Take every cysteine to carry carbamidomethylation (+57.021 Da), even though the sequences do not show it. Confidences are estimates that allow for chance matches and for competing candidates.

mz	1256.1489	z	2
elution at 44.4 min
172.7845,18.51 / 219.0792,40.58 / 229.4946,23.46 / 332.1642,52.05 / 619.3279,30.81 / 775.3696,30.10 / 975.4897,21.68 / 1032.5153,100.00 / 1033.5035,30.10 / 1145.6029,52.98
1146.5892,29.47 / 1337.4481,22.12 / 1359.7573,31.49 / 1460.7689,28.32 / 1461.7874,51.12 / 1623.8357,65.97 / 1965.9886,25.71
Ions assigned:
619.3279,y5+
975.4897,y8+ +ENI
1032.5153,y9+ +G
1145.6029,y10+ +I
1460.7689,y13+ +TTI
1623.8357,y14+ +Y
1965.9886,y17+ +DNL
219.0792,b2+ +SM
332.1642,b3+ +I
775.3696,b7+
1033.5035,b9-H2O+
Candidates:
#1 SMIITDNLYTTIIGENINMNLK (probable, 90%)
Chemical formula: C109H183N27O36S2
Calculated mass: 2510.2760 Da
Bond coverage: 10 of 21
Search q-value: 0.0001

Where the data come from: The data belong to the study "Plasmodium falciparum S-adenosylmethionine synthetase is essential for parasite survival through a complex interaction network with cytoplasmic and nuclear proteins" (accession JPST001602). Proteins were digested with trypsin. Spectra were acquired by HCD fragmentation.